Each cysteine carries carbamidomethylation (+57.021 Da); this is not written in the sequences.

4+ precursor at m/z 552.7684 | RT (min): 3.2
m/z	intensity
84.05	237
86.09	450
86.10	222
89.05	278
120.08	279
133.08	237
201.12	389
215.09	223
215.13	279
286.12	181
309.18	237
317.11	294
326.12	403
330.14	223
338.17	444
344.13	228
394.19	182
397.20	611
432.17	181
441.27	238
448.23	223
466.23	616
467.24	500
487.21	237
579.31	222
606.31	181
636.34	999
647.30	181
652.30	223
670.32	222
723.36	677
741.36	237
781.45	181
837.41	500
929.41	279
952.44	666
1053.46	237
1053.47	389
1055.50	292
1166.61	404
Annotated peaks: 338.17 [y2 +YR], 466.23 [y3 +Q], 579.31 [y4 +L], 636.34 [y5 +G], 723.36 [y6 +S], 837.41 [y7 +N], 952.44 [y8 +D], 1053.47 [y9 +T], 1166.61 [y10 +I], 344.13 [b3 +EVD], 670.32 [b7], 741.36 [b8 +A], 929.41 [b10 +MG], 448.23 [y3-H2O], 326.12 [b3-H2O], 652.30 [b7-H2O], 201.12 [a2], 86.09 [immonium L/I]
Leading candidate: EVDVLGGAMGIITDNSGLQYR
Chance of being right: 99%
PTMs: none; Calculated mass: 2207.0892 Da; Mass error: -20.2 ppm; Bond coverage: 13 of 20; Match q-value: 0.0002; Protein: tRNA uridine 5-carboxymethylaminomethyl modification enzyme MnmG (mnmG, A0ABD7CBE2); Residues: 60-80; Order not shown by the fragments: E1-D3, V4-G7, M9-G10, Y20-R21

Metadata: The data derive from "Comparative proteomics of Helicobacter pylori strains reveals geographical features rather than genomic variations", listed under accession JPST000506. Sample details: organism: Helicobacter pylori. Proteins were subjected to digestion with trypsin. Fragments were measured at unit resolution, so match them within 0.5 m/z.